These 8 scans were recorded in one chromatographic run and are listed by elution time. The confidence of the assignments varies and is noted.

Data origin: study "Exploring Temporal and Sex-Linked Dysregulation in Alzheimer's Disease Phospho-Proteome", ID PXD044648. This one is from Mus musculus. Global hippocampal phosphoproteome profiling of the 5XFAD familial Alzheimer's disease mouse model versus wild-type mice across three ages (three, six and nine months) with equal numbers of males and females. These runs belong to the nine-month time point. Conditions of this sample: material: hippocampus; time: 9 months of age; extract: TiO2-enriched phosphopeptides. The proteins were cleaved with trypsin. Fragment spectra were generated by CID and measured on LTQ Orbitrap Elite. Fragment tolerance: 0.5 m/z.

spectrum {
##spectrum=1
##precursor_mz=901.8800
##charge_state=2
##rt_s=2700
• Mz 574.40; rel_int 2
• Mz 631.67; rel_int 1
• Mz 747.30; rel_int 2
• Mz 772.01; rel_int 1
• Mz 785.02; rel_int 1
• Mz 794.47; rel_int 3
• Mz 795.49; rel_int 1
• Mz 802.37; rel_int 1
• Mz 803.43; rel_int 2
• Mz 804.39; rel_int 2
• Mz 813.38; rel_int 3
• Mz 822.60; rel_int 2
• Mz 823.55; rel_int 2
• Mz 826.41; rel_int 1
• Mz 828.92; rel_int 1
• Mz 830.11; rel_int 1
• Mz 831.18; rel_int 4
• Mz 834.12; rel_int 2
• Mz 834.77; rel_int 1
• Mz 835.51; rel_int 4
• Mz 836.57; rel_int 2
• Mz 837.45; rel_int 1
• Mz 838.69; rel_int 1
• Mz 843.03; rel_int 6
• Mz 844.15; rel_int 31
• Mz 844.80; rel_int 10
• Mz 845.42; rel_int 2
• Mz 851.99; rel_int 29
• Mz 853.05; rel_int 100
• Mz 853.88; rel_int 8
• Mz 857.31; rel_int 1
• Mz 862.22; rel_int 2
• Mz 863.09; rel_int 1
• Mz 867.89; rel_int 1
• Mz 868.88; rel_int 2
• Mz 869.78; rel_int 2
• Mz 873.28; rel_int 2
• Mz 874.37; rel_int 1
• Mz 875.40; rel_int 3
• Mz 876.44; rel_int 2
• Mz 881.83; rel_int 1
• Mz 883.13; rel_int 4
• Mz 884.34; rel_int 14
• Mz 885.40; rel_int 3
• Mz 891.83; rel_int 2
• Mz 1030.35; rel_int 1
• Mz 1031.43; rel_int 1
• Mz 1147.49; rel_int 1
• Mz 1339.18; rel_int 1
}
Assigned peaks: 574.40 = y10(2+), 794.47 = y14(2+), 844.80 = y15(2+) +T, 802.37 = b8-H3PO4, 883.13 = b8-NH3, 853.05 = precursor-H3PO4(2+)
Suggested sequence: NTS[+79.9663]ASDEDERLSVGSR
Probability: 45%
Could also be: NTSAS[+79.9663]DEDERLSVGSR (confidence 35%); NT[+79.9663]SASDEDERLSVGSR (confidence 5%)

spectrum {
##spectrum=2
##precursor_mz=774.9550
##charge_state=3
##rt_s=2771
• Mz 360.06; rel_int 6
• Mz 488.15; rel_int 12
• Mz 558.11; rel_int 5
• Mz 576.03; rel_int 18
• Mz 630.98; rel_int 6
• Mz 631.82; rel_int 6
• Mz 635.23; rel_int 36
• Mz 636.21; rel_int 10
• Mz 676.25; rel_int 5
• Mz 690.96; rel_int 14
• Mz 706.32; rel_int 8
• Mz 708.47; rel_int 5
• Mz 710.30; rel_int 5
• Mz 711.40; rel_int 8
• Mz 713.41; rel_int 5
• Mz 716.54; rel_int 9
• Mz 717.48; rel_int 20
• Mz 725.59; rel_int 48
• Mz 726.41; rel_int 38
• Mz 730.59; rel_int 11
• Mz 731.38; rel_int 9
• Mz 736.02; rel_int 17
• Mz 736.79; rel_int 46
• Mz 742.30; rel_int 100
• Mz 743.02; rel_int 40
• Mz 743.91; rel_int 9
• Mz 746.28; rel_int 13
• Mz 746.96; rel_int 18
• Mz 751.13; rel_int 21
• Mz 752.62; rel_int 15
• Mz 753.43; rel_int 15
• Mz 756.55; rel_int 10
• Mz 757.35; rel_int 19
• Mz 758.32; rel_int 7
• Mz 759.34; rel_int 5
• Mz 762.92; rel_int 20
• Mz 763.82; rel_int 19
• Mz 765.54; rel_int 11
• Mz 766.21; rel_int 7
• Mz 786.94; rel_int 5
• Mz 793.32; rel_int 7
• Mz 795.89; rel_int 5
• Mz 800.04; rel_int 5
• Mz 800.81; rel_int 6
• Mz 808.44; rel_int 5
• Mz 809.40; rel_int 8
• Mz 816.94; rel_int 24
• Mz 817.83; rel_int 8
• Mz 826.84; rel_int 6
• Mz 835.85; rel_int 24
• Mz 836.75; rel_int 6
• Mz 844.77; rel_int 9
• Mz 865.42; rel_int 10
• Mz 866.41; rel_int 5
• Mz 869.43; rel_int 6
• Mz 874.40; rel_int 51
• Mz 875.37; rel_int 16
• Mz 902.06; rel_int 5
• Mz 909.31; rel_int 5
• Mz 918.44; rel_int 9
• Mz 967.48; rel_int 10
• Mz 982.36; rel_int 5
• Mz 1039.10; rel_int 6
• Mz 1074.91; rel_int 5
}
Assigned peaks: 360.06 = y3 +NAR, 488.15 = y4 +Q, 635.23 = y5 +F, 706.32 = y6 +A, 793.32 = y7 +S, 711.40 = y13(2+), 816.94 = y15(2+) +PN, 874.40 = y16(2+) +D, 967.48 = y18(2+) +GE, 576.03 = b6, 690.96 = b7 +D, 902.06 = b9 +PN, 765.54 = b15(2+), 809.40 = b16(2+) +S, 844.77 = b17(2+) +A, 982.36 = b19(2+) +FQ, 1074.91 = b21(2+) +NA, 558.11 = b6-H2O, 716.54 = b15-H3PO4(2+), 795.89 = b17-H3PO4(2+), 835.85 = b17-H2O(2+), 869.43 = b18-H3PO4(2+), 909.31 = b18-H2O(2+), 918.44 = b18(2+) or y18-H3PO4(2+), 742.30 = precursor-H3PO4(3+), 636.21 = y5 iso1
Suggested sequence: AC[+57.0215]SAGEDPNGS[+79.9663]DSSDSAFQNAR
Probability: 35%
Could also be: AC[+57.0215]SAGEDPNGSDS[+79.9663]SDSAFQNAR (confidence 30%); AC[+57.0215]SAGEDPNGSDSS[+79.9663]DSAFQNAR (confidence 25%); another sequence or form (confidence 10%)

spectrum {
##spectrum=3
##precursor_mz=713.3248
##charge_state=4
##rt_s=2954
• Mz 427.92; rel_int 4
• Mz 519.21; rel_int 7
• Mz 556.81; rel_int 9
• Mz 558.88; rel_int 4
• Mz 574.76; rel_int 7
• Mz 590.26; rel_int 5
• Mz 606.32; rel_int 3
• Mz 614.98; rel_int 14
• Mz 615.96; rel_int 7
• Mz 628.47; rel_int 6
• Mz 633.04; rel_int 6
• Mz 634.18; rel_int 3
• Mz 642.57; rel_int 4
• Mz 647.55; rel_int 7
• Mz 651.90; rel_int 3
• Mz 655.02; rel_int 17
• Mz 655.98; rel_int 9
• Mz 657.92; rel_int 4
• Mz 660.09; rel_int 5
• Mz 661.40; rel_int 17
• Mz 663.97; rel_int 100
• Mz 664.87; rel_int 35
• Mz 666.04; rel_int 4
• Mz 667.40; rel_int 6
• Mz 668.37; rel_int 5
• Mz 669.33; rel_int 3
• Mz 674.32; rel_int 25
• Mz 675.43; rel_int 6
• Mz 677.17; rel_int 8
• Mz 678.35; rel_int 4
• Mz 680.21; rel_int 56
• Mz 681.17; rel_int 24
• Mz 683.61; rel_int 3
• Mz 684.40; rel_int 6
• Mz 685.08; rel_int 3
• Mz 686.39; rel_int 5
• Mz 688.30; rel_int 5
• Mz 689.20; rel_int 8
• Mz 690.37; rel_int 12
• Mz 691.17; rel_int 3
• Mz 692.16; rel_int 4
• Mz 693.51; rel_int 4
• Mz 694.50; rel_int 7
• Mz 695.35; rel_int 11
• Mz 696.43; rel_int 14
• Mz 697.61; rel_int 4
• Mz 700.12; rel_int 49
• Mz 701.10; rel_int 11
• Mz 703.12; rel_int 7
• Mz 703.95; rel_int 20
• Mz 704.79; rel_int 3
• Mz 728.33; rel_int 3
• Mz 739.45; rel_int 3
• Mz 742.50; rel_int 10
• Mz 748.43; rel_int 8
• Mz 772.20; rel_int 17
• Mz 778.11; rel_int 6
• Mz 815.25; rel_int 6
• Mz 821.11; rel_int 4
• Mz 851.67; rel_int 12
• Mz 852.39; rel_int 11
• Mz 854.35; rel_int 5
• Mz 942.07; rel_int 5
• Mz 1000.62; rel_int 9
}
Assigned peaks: 519.21 = y4, 590.26 = y5 +A, 677.17 = y6 +S, 680.21 = y13(2+), 1000.62 = b17(2+), 663.97 = b18-H3PO4(3+), 696.43 = b11(2+) or b18(3+), 678.35 = y6 iso1
Suggested sequence: LREQGTES[+79.9663]RS[+79.9663]STPLPTVSSSAENTR
Probability: 10%
Could also be: LREQGTES[+79.9663]RSS[+79.9663]TPLPTVSSSAENTR (confidence 10%); LREQGTES[+79.9663]RSST[+79.9663]PLPTVSSSAENTR (confidence 5%); LREQGTESRS[+79.9663]S[+79.9663]TPLPTVSSSAENTR (confidence 5%); another sequence or form (confidence 70%)

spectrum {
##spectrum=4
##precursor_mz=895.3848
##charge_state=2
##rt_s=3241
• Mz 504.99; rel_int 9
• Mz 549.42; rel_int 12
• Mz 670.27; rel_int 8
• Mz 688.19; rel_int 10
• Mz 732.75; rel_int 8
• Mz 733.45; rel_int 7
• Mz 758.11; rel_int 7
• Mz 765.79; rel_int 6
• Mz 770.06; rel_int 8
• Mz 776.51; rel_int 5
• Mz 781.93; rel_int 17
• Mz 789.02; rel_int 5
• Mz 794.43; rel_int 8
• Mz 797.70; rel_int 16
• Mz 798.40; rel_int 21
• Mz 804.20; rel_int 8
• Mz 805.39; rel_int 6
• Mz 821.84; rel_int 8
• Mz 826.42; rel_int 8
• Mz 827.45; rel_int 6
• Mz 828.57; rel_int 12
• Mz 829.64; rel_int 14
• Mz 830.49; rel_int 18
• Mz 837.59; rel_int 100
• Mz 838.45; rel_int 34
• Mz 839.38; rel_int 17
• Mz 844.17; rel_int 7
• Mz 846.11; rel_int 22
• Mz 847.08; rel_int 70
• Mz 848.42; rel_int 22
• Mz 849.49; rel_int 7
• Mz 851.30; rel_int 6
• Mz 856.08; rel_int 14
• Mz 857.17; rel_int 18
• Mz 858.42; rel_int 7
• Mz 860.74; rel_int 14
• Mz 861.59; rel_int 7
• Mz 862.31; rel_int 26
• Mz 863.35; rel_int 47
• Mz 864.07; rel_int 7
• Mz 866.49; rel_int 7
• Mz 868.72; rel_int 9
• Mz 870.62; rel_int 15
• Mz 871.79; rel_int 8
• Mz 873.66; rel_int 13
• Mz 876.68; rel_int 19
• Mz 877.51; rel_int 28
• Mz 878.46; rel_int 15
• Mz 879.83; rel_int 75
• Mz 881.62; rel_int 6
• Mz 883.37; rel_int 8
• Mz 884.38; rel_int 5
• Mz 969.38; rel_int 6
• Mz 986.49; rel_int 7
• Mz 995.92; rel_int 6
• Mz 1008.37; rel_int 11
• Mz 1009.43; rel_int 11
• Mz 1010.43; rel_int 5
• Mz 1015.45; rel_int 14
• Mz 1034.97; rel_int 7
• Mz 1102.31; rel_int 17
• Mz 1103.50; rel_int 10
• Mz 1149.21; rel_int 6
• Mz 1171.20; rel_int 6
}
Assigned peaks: 848.42 = y8, 1015.45 = y9 +S[+79.9663], 1102.31 = y10 +S, 688.19 = b6, 733.45 = y7-H2O, 830.49 = y8-H2O, 670.27 = b6-H2O, 844.17 = b8-H3PO4, 849.49 = y8 iso1, 1103.50 = y10 iso1
Suggested sequence: SPC[+57.0215]ETISS[+79.9663]PSSTLESK
Probability: 30%
Could also be: SPC[+57.0215]ETISSPS[+79.9663]STLESK (confidence 10%); SPC[+57.0215]ETISSPSS[+79.9663]TLESK (confidence 5%); SPC[+57.0215]ETISSPSSTLES[+79.9663]K (confidence 5%); another sequence or form (confidence 50%)

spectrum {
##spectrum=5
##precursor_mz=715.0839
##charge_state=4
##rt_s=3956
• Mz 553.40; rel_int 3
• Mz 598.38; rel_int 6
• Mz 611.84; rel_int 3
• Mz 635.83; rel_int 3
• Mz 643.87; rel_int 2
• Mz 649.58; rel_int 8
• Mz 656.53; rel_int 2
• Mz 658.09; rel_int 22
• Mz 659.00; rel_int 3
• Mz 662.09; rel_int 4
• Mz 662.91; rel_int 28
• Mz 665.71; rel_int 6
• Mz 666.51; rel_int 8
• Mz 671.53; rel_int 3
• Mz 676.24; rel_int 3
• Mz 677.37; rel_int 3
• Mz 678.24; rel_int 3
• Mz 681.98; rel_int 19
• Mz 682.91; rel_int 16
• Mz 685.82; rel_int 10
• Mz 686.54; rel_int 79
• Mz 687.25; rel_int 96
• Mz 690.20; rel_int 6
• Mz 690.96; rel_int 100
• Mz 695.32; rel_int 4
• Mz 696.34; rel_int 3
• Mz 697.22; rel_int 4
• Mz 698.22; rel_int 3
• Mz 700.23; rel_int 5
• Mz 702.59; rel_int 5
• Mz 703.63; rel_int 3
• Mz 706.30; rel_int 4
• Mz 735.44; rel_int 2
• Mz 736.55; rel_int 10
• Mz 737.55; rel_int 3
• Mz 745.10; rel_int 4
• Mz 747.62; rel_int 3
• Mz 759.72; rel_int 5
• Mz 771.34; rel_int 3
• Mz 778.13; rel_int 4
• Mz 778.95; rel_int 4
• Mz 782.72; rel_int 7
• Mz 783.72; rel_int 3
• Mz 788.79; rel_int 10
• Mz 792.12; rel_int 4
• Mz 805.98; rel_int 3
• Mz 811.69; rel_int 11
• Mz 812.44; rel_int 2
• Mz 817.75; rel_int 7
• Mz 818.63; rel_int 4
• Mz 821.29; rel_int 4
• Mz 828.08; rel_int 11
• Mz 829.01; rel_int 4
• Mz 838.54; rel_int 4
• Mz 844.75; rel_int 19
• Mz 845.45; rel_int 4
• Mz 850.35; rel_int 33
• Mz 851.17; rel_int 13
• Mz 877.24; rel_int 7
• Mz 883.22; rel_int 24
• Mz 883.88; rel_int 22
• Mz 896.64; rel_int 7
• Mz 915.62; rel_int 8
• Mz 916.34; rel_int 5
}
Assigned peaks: 828.08 = y13(2+), 736.55 = y18(3+), 850.35 = y21(3+) +S[+79.9663]SS, 915.62 = y23(3+) or b16(2+), 690.96 = precursor-H3PO4(4+)
Suggested sequence: LPVS[+79.9663]SSTSNLHVDREQDVITC[+57.0215]YEK
Probability: 25%
Could also be: LPVSS[+79.9663]STSNLHVDREQDVITC[+57.0215]YEK (confidence 20%); LPVSSS[+79.9663]TSNLHVDREQDVITC[+57.0215]YEK (confidence 20%); LPVSSSTS[+79.9663]NLHVDREQDVITC[+57.0215]YEK (confidence 15%); another sequence or form (confidence 20%)

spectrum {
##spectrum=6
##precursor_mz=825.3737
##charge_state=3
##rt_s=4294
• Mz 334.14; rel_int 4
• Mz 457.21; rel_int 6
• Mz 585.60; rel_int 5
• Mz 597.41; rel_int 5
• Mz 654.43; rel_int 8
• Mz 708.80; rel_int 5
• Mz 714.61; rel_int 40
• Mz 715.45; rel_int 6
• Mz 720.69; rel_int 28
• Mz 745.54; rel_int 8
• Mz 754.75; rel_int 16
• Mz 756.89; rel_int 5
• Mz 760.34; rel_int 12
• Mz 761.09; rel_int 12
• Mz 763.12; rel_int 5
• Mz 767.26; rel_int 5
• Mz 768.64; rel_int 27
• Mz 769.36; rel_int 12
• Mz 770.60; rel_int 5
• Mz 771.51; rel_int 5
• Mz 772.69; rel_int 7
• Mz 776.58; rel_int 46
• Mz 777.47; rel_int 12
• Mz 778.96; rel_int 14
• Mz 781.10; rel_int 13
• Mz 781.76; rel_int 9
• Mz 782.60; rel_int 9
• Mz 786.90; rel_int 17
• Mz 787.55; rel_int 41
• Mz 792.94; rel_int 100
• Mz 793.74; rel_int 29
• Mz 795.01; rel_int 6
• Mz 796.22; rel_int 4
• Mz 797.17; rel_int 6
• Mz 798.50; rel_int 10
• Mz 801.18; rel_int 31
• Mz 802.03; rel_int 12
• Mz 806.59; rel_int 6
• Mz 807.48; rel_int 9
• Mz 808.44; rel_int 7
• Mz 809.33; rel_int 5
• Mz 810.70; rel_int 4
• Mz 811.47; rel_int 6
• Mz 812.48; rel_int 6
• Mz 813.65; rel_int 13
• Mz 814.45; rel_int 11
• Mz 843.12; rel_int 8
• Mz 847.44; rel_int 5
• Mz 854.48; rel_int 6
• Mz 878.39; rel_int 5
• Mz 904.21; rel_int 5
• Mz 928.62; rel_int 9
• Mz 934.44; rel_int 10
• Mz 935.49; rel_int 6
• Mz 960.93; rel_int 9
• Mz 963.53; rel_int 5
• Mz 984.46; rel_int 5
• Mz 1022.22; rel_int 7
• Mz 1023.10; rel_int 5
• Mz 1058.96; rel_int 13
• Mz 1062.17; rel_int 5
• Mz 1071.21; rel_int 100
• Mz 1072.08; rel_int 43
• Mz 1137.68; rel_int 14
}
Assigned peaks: 760.34 = y6, 847.44 = y7 +S, 934.44 = y8 +S, 843.12 = y14(2+), 1071.21 = y19(2+), 334.14 = b3 +GLY, 745.54 = y13-H3PO4(2+), 714.61 = b13(2+) or y19(3+), 792.94 = precursor-H3PO4(3+), 935.49 = y8 iso1
Suggested sequence: GLYPGSSKPS[+79.9663]PIYISSYSS[+79.9663]PAR
Probability: 60%
Could also be: GLYPGSSKPS[+79.9663]PIYISSYS[+79.9663]SPAR (confidence 15%); another sequence or form (confidence 25%)

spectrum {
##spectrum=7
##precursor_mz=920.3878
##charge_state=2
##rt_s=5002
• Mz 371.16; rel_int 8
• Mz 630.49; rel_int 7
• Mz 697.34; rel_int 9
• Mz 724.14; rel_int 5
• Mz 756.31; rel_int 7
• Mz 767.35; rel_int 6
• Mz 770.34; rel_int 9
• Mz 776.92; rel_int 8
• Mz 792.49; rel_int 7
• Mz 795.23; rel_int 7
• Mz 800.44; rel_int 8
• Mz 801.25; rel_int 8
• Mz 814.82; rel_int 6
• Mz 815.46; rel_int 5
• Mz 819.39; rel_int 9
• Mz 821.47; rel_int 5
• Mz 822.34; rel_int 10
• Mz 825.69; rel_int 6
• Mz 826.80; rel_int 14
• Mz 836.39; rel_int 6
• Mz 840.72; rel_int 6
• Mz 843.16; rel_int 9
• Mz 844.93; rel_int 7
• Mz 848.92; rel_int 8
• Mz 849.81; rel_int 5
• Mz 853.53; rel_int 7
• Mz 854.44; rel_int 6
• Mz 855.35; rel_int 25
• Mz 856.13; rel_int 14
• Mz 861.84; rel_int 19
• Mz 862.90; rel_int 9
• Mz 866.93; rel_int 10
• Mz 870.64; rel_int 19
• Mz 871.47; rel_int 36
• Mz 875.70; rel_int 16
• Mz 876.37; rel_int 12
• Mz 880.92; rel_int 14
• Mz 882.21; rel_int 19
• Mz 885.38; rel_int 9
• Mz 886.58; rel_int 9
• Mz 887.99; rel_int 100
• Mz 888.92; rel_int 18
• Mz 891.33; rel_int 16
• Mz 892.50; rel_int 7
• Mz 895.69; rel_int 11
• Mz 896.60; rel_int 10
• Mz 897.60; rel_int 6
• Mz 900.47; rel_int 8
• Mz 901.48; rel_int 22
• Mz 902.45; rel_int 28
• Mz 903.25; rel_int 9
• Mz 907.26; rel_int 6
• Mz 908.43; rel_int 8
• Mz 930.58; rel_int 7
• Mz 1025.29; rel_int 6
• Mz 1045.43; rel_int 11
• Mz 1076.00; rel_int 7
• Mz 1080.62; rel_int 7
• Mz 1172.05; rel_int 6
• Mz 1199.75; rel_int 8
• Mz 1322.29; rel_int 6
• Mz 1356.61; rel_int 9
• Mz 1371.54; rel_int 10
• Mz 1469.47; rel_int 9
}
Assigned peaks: 371.16 = y4, 815.46 = y8, 930.58 = y9 +D, 1045.43 = y10 +D, 1356.61 = y13 +PDV, 795.23 = b8, 1025.29 = b10 +DD, 1322.29 = b13 +PEA, 1469.47 = b14 +F, 697.34 = b8-H3PO4, 1371.54 = b14-H3PO4, 767.35 = a8, 871.47 = precursor-H3PO4(2+)
Suggested sequence: SSAS[+79.9663]APDVDDPEAFPALA
Probability: 35%
Could also be: S[+79.9663]SASAPDVDDPEAFPALA (confidence 30%); SS[+79.9663]ASAPDVDDPEAFPALA (confidence 25%)

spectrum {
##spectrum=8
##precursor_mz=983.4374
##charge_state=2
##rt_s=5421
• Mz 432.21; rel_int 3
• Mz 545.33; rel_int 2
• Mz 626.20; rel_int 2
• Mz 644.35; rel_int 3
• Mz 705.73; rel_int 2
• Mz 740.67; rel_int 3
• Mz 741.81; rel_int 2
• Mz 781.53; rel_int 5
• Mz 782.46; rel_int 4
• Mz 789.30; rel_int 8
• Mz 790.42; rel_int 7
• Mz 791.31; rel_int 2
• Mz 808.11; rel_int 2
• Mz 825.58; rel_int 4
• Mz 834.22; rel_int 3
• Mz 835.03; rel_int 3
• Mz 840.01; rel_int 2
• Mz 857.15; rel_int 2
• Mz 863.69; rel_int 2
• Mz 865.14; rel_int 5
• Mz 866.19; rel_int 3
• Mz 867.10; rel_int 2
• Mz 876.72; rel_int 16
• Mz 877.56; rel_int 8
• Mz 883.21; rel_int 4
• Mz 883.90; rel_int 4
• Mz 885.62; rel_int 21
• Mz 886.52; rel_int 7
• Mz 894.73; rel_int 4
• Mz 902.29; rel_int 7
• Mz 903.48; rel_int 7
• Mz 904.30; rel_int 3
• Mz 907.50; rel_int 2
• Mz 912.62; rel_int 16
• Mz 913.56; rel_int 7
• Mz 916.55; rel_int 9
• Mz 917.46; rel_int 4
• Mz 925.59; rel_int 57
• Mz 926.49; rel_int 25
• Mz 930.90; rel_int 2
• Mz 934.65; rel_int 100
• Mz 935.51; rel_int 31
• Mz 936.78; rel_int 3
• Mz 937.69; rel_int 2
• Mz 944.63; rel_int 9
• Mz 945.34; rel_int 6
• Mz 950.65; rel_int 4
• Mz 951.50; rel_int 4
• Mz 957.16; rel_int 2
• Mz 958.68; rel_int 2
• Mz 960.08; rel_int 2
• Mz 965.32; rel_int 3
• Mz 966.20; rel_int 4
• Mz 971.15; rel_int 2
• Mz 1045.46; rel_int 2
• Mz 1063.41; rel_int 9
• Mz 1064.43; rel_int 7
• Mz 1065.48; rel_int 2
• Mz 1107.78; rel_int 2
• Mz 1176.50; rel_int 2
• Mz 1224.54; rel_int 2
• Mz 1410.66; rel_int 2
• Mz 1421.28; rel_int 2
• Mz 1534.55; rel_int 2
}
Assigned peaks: 432.21 = y4, 545.33 = y5 +L, 781.53 = y7 +HV, 944.63 = y8 +Y, 789.30 = y13(2+), 1534.55 = b13, 1224.54 = b11-H3PO4, 934.65 = precursor-H3PO4(2+)
Suggested sequence: SLSTS[+79.9663]GES[+79.9663]LYHVLGLDK
Probability: 90%
Calculated monoisotopic mass: 1964.8534 Da